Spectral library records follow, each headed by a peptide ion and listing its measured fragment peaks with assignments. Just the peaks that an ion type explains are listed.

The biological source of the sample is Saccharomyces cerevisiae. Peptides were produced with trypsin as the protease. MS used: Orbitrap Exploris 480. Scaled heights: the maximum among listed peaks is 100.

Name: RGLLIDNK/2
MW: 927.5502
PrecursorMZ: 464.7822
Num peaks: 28
101.11 2 immonium K
129.10 58 y1-H2O
130.09 12 y1-NH3
147.11 18 y1
197.10 1 b2-NH3
229.12 3 int. ID
243.15 2 y2-H2O
244.13 12 y2-NH3
261.16 38 y2
299.22 2 a3
310.19 2 b3-NH3
359.16 3 y3-NH3
376.18 5 y3
412.30 9 a4
423.27 3 b4-NH3
440.30 31 b4
455.78 3 precursor-H2O^2
456.27 13 precursor-NH3^2
489.26 2 y4
525.39 22 a5
536.36 2 b5-NH3
553.38 23 b5
585.32 2 y5-NH3
651.38 10 b6-NH3
668.41 100 b6
754.45 2 a7
765.43 4 b7-NH3
782.45 19 b7
Reliability: very high, 99%

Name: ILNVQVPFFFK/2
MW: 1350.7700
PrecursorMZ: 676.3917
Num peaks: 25
101.07 5 immonium Q
120.08 10 immonium F
129.10 10 y1-H2O
147.11 8 y1
186.12 17 int. NV-CO
199.18 40 a2
214.12 7 int. NV
227.17 18 b2
228.13 18 int. LN
245.13 6 int. PF
294.18 12 y2
327.20 5 int. LNV
341.22 21 b3
342.18 8 int. NVQ
392.20 14 int. PFF
440.29 5 b4
441.25 16 y3
539.27 9 int. PFFF
685.37 100 y5
784.44 22 y6
895.47 19 y7-NH3
912.50 19 y7
1011.57 14 y8
1125.62 23 y9
1238.70 4 y10
Reliability: very high, 99%